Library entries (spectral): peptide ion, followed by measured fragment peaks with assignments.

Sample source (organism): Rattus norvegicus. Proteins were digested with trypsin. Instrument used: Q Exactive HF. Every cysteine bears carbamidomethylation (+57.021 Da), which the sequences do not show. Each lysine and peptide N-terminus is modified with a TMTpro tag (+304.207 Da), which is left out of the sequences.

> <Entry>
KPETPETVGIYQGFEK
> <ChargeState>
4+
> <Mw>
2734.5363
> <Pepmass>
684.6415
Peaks
(120.081,10.0) = Imm-F
(136.076,22.3) = Imm-Y
(177.102,2.7)
(181.097,2.9)
(230.170,2.0)
(292.129,5.2) = internal YQ
(305.214,2.0) = tag ion
(310.140,2.1)
(451.320,17.4) = y1
(562.352,5.3) = y2-H2O
(580.362,18.4) = y2
(727.431,8.7) = y3
(737.516,10.1) = b1
(784.452,26.3) = y4
(894.500,3.3) = y5-H2O
(895.483,6.2) = y5-NH3
(912.512,6.8) = y5
(963.613,5.1) = b3
(1040.536,2.0)
(1046.649,2.5) = b4-H2O
(1064.659,23.6) = b4
(1075.574,3.0) = y6
(1262.759,2.6) = a6
(1290.755,20.0) = b6
(1347.774,3.4)
(1363.807,4.1) = a7
(1373.791,16.8) = b7-H2O
(1387.757,2.7)
(1391.802,33.3) = b7
(1392.776,3.9)
(1462.876,4.2) = a8
(1472.860,8.0) = b8-H2O
(1490.871,16.1) = b8
(1503.871,2.8)
(1529.879,5.9) = b9-H2O
(1547.892,100.0) = b9
(1632.980,6.5) = a10
(1660.975,19.1) = b10
(1853.973,2.3)
(2009.119,3.4) = b13
Probability correct: 99%